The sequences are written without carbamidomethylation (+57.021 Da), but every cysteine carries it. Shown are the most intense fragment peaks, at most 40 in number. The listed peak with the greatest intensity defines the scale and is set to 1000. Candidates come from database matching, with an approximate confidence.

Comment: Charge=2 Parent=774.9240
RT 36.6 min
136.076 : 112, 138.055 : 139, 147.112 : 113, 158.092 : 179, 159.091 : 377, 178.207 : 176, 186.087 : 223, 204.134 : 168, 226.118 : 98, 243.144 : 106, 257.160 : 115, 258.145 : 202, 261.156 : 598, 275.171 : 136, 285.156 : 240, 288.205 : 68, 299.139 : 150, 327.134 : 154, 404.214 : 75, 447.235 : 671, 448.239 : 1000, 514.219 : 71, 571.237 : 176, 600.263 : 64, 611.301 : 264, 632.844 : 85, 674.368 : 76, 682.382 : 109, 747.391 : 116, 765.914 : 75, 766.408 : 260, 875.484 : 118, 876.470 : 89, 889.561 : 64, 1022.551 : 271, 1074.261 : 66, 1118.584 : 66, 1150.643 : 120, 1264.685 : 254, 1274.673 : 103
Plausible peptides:
1. NAVNKFKTELEQK	firm, 99%
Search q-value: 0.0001
Precursor neutral mass: 1547.833 Da
Stretches of unproven order: N1-A2, T8-L10
Peak labels:
  147.11 y1
  158.09 a2
  186.09 b2
  257.16 a3
  258.15 y2-NH3
  275.17 y2
  285.16 b3
  404.21 y3
  632.84 y10++
  674.37 b6
  682.38 y11++
  747.39 y6
  765.91 p-H2O++
  766.41 p-NH3++
  875.48 y7
  1022.55 y8
  1150.64 y9
  1264.69 y10
  1274.67 b11

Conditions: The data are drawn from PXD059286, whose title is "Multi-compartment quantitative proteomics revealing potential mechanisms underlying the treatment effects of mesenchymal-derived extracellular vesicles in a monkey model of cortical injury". The sample was obtained from Macaca mulatta. Experimental condition: material: depleted plasma; health: cortical injury of primary motor cortex; time: 14 days after injury (before second infusion). Protease: trypsin. Measured on Orbitrap Fusion Lumos (HCD).